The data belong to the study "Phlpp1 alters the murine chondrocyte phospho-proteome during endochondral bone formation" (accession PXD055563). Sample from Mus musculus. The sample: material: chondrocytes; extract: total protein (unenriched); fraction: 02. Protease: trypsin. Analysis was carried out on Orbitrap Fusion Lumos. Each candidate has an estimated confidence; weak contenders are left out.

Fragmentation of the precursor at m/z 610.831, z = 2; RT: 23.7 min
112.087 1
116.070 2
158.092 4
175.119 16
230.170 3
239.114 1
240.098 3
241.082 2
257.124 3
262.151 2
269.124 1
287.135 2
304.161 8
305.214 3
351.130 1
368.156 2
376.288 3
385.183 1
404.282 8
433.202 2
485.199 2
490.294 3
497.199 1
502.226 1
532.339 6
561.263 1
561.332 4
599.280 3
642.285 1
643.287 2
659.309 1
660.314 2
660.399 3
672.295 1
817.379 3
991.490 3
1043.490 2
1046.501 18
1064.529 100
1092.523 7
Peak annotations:
| m/z | ion |
|---|---|
| 112.087 | Imm-R-NH3 |
| 158.092 | y(1)-NH3+ |
| 175.119 | y(1)+ |
| 287.135 | y(2)-NH3+ |
| 304.161 | y(2)+ |
| 305.214 | whole tag |
| 376.288 | a(1)+ |
| 385.183 | int QQQ |
| 404.282 | b(1)+ |
| 433.202 | y(3)+ |
| 532.339 | b(2)+ |
| 561.263 | y(4)+ |
| 660.399 | b(3)+ |
| 672.295 | y(5)-NH3+ |
| 817.379 | y(6)+ |
Interpretation: (tmtpro)-VQQQEER (0.99)
Share of listed intensity explained: 26%
Protein: Rho guanine nucleotide exchange factor 40 (Arhgef40, Q3UPH7)
Organism: Mus musculus